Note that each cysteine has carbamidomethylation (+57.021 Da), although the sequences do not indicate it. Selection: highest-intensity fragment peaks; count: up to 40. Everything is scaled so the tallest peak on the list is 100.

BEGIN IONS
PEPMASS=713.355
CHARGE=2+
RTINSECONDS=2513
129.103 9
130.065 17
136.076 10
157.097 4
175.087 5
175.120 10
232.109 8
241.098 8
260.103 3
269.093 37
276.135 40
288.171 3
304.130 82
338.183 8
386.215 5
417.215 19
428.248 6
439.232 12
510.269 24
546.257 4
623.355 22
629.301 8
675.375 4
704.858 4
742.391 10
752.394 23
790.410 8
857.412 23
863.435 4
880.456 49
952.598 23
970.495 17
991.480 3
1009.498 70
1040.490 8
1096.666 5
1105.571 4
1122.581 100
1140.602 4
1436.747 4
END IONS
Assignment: M[Oxidation]RLEQEIATYR
Estimated confidence: very likely
Next best: none close
Molecular formula: C60H100N18O20S; Intensity explained: 48%; Cleavages seen: 9 of 10; Protein: Keratin-like protein KRT222 (KRT222, Q8N1A0); Protein positions: 130-140; Measured neutral mass: 1424.695 Da; Residues the ladder does not order: M1-R2
Explained peaks: immonium Y 136.076; y1 175.120; y2 338.183; y3 439.232; y4 510.269; y5 623.355; y6 752.394; y7-NH3 863.435; y7 880.456; y8-H2O 991.480; y8 1009.498; y9 1122.581

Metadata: The sample comes from Homo sapiens. Proteolytic enzyme: trypsin. Ions fragmented via HCD.